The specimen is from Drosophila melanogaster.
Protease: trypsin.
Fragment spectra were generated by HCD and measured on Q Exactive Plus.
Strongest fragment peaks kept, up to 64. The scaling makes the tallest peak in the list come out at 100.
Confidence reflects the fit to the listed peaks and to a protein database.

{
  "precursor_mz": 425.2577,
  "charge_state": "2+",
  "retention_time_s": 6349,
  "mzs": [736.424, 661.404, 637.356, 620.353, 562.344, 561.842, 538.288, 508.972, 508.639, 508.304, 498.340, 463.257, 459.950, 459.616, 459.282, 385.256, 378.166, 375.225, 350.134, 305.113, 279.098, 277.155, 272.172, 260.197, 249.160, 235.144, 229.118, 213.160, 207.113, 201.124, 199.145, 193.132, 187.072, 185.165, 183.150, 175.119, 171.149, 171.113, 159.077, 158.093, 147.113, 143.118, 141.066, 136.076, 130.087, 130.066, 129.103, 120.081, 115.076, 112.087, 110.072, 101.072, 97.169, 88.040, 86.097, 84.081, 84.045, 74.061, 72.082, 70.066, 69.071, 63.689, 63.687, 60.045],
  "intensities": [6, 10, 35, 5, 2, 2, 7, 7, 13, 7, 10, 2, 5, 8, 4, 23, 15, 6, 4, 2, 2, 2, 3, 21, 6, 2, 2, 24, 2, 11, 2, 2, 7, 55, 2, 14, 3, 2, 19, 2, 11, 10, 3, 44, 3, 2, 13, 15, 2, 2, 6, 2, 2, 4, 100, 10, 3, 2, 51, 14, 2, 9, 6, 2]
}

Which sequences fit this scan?
LVVYDLK
Match probability: 98%
Alternatives: n/a

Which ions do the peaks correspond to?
[(147.113, "y1"), (260.197, "y2"), (375.225, "y3"), (538.288, "y4"), (637.356, "y5"), (736.424, "y6"), (213.160, "b2"), (129.103, "y1-H2O"), (130.087, "y1-NH3"), (185.165, "a2"), (171.149, "internal-VV-CO"), (199.145, "internal-VV"), (201.124, "internal-DL-CO"), (229.118, "internal-DL"), (279.098, "internal-YD"), (378.166, "internal-VYD"), (72.082, "imm V"), (84.081, "imm K-NH3"), (86.097, "imm L/I"), (88.040, "imm D"), (136.076, "imm Y")]

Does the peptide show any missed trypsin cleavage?
None.

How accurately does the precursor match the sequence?
Using the theoretical m/z of 425.2577, one obtains an error of +0.1 ppm.

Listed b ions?
b2.